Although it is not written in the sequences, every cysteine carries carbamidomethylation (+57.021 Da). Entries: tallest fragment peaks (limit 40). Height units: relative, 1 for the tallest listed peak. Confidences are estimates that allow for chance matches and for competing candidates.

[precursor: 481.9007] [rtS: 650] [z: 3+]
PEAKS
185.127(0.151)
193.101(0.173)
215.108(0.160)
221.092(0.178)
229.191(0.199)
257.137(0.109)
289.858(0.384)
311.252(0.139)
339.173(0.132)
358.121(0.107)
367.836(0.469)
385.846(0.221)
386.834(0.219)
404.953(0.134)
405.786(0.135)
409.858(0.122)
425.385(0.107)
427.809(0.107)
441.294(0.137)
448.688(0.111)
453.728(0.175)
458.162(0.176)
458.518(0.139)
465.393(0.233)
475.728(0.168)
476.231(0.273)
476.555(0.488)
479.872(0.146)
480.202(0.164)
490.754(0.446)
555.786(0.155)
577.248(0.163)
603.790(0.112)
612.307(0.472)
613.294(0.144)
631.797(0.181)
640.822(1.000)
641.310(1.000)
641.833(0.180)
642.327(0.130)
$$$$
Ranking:
  YGNEASRYPTGTK	0.90
Modified residues: none; Intensity explained: 28%; Observed mass: 1442.680 Da
Identified fragments:
mz,ion
193.101,a2
221.092,b2
476.231,prec-NH3(3+)
490.754,y9(2+)
603.790,y11-NH3(2+)
612.307,y11(2+)
640.822,y12(2+)

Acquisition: The peptides result from digestion with trypsin.